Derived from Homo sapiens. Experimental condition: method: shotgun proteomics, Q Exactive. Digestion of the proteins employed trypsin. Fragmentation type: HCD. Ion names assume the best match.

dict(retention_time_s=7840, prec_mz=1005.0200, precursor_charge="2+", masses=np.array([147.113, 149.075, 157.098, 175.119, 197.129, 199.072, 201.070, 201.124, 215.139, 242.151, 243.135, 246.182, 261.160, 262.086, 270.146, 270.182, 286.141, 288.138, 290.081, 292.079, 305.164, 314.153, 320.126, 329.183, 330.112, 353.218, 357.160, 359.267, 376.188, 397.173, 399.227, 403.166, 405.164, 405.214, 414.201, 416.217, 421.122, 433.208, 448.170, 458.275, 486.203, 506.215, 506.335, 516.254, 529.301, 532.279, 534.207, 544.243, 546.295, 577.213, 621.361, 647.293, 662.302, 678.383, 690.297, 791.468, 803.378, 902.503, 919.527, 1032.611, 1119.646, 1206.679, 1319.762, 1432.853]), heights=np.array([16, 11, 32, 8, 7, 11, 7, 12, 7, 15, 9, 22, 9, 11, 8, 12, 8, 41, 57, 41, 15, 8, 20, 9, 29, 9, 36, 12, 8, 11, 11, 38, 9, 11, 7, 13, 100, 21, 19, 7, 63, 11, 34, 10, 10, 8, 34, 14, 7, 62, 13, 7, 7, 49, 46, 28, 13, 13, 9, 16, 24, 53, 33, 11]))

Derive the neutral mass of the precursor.
It comes to 2008.025 Da, via (m/z − 1.00728) × 2.

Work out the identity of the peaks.
147.113 [y1+], 246.182 [y2+], 359.267 [y3+], 506.335 [y4+], 621.361 [y5+], 678.383 [y6+], 791.468 [y7+], 919.527 [y8+], 1032.611 [y9+], 1119.646 [y10+], 1206.679 [y11+], 1319.762 [y12+], 1432.853 [y13+], 157.098 [b1+], 288.138 [b2+], 448.170 [b3+], 577.213 [b4+], 690.297 [b5+], 803.378 [b6+], 902.503 [y8-NH3+], 662.302 [a5+], 201.124 [int LS], 215.139 [int EI-CO], 242.151 [int LQ], 243.135 [int EI], 261.160 [int FL], 262.086 [int C(cam)E-CO], 286.141 [int IGD], 290.081 [int C(cam)E], 292.079 [int MC(cam)], 320.126 [int GDF], 329.183 [int SLQ], 376.188 [int DFL], 403.166 [int C(cam)EI], 414.201 [int QIGD], 416.217 [int SSLQ], 421.122 [int MC(cam)E], 433.208 [int IGDF], 534.207 [int MC(cam)EI]

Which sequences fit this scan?
(carb)-IMC(cam)EILSSLQIGDFLVK - 90%